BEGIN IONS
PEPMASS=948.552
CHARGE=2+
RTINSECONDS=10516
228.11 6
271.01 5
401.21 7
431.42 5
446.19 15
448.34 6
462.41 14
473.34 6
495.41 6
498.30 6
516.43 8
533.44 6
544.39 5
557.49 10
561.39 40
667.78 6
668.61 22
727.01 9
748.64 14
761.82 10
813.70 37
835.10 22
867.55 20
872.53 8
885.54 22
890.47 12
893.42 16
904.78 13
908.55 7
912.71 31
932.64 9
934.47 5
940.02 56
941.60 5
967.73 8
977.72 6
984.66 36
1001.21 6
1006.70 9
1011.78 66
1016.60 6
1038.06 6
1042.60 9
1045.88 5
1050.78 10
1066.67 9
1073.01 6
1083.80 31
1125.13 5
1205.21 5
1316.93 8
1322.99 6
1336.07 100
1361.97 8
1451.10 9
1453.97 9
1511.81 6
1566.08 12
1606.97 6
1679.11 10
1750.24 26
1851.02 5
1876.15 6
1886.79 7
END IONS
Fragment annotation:
  446.19 b4
  533.44 a5
  544.39 b5-NH3
  557.49 y5
  561.39 b5
  668.61 y13^2
  761.82 y15^2
  813.70 y8
  835.10 y16^2
  867.55 b8-H2O
  885.54 b8
  912.71 y9
  940.02 parent-H2O^2
  967.73 b9-NH3
  984.66 b9
  1011.78 y10
  1066.67 b10-NH3
  1083.80 b10
  1336.07 y13
  1451.10 y14
  1566.08 b15
  1679.11 b16
  1750.24 b17
Sequences that fit: {"INFADPNIVVGQAILLAK": "99%"}
Formula: C88H146N22O24
Calculated monoisotopic mass: 1895.0880 Da
Intensity explained: 67%
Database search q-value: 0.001
From protein: Glutamine ABC transporter, glutamine-binding protein (glnH, A0A975GK33)
Organism: Desulfonema limicola
Observed mass: 1895.089 Da
Order not shown by the fragments: I1-N2, P6-I8, G11-A13

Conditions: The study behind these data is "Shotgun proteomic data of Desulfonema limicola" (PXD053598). The biological source of the sample is Desulfonema limicola str. Jadebusen. For digestion, trypsin was used. The instrument in this experiment was Bruker Daltonics amaZon series. Fragment masses are of low resolution, good to about 0.5 m/z.